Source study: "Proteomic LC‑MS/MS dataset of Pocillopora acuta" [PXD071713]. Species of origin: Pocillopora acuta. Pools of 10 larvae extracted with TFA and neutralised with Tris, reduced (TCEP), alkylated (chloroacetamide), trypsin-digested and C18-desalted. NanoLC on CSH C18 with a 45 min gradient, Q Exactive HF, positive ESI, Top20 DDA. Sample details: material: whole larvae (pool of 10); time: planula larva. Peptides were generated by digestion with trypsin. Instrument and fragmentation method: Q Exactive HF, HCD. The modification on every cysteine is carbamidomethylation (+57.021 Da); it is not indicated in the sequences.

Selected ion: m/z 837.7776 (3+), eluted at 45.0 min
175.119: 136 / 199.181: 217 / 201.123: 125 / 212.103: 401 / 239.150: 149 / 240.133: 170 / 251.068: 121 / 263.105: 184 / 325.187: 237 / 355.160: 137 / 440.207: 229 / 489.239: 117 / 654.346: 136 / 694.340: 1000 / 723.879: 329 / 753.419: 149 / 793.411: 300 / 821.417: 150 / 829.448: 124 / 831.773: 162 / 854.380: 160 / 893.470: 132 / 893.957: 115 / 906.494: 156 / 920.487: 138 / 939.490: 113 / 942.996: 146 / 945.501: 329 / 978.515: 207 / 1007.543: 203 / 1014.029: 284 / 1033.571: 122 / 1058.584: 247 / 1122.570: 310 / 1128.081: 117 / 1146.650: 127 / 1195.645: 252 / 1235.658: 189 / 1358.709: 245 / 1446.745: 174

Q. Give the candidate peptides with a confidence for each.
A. QKDIAAVEAQVYHLTELLGEQR - near certain

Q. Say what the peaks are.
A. {"175.119": "y1", "489.239": "y4", "945.501": "y8", "1058.584": "y9", "1195.645": "y10", "1358.709": "y11", "893.470": "y15(2+)", "942.996": "y16(2+)", "978.515": "y17(2+)", "1014.029": "y18(2+)", "1128.081": "y20(2+)", "239.150": "b2-H2O", "240.133": "b2-NH3", "355.160": "b3-NH3", "831.773": "prec-H2O(3+)"}

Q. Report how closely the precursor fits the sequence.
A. The calculated m/z is 837.7782, so the error is -0.8 ppm.

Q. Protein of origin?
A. Matrin-type domain-containing protein (PMEA_00009168, A0AAU9WNS0, Pocillopora meandrina), residues 316 to 337.